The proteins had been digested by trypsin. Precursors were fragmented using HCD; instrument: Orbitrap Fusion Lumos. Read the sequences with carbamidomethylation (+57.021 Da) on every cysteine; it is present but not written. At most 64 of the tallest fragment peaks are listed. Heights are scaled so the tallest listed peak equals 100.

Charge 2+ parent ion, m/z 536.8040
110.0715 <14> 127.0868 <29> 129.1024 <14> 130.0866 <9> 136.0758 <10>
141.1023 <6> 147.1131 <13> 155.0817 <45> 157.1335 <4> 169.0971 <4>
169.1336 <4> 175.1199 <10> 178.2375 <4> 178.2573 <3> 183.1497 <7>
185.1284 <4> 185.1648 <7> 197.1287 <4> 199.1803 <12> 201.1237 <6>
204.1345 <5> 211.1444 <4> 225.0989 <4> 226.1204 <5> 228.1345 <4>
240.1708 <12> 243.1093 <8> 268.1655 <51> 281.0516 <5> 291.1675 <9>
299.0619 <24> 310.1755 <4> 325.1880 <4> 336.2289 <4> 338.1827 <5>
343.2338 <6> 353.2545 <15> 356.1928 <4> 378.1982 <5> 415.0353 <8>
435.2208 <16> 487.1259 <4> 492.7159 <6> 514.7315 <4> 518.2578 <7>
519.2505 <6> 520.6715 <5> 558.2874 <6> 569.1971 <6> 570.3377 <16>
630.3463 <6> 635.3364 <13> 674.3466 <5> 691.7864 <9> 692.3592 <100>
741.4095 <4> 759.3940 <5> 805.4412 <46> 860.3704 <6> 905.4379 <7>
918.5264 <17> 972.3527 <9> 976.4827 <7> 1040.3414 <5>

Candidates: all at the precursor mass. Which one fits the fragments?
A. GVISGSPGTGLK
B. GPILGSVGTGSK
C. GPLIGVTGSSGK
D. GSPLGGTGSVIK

Final answer: C, GPLIGVTGSSGK.

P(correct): 0.99
What each peak is: 127.0868 a2, 129.1024 y1-H2O, 130.0866 y1-NH3, 147.1131 y1, 155.0817 b2, 183.1497 internal PL-CO, 201.1237 internal VT, 204.1345 y2, 211.1444 internal PL, 240.1708 a3, 268.1655 b3, 291.1675 y3, 378.1982 y4, 435.2208 y5, 518.2578 y6-H2O, 635.3364 y7, 674.3466 y8-H2O, 692.3592 y8, 805.4412 y9, 918.5264 y10